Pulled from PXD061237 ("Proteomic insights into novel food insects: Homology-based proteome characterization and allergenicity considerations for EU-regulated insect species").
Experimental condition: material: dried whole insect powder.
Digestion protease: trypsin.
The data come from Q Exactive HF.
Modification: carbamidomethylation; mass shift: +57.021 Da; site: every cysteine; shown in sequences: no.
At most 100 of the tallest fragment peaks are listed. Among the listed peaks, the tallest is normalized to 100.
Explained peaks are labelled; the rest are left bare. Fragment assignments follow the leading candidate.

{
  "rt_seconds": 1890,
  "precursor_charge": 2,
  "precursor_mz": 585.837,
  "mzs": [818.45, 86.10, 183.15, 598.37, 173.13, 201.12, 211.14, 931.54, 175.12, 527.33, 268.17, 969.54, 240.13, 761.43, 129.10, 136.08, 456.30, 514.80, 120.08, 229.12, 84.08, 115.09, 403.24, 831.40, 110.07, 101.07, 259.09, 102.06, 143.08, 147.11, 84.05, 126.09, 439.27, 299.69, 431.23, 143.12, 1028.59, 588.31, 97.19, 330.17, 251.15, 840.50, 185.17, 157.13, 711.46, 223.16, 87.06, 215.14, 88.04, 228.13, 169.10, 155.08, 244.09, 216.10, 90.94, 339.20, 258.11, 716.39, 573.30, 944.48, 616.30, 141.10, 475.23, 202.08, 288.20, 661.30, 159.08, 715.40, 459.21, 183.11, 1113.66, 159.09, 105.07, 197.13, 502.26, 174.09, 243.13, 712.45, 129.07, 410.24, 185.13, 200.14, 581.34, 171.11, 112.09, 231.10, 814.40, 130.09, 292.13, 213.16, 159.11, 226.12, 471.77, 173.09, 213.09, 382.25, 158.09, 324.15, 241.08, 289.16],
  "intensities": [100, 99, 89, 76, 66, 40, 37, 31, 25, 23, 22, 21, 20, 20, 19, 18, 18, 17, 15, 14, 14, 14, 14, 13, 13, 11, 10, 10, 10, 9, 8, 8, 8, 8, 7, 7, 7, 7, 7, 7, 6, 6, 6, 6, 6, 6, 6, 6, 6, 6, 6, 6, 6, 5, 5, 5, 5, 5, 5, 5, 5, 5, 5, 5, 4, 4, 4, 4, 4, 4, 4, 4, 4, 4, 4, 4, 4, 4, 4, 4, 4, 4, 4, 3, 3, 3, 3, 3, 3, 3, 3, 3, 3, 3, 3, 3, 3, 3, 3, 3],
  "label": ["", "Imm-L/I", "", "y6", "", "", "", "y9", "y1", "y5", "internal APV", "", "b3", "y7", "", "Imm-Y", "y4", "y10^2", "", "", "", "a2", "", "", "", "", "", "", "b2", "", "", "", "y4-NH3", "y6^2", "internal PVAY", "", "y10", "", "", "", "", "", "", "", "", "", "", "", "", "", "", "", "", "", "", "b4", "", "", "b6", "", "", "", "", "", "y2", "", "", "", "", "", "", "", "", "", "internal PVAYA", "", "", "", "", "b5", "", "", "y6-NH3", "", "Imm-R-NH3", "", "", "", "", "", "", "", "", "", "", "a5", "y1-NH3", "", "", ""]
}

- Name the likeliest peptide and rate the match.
  AAPVAYAAPALR [almost certain, 99%]